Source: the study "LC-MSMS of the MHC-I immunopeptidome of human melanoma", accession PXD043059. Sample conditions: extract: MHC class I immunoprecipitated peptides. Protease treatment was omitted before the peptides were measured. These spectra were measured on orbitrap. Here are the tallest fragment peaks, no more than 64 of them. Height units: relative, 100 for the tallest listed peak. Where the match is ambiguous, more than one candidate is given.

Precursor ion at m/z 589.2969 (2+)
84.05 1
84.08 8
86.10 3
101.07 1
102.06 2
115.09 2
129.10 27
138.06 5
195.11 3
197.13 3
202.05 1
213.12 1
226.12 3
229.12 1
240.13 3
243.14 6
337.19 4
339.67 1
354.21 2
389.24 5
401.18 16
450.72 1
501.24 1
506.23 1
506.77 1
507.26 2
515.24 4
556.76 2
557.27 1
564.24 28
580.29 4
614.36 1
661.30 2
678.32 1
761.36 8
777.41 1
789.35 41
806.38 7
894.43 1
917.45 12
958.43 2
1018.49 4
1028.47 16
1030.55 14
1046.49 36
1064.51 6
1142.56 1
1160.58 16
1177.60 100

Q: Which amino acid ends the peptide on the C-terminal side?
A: Leucine or isoleucine, written L/I.

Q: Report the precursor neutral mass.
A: Multiplying (m/z − 1.00728) by 2 gives a neutral mass of 1176.579 Da.

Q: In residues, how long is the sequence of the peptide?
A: Its length is 9 residues.

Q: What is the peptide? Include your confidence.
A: REDYPQKEI (99%)

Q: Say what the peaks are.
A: y3 at 389.24, y5 at 614.36, y6 at 777.41, b3 at 401.18, b4 at 564.24, b5 at 661.30, b6 at 789.35, b7 at 917.45, b8 at 1046.49, y2-H2O at 243.14, b7-NH3^2+ at 450.72, b8-H2O at 1028.47, b8-NH3^2+ at 515.24, a6 at 761.36, a8 at 1018.49, prec-H2O^2+ at 580.29, PQ internal at 226.12, PQK internal at 354.21, imm. E-H2O at 84.05, imm. K-NH3 at 84.08, imm. L/I at 86.10, imm. Q at 101.07, imm. E at 102.06

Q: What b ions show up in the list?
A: b3, b4, b5, b6, b7 and b8.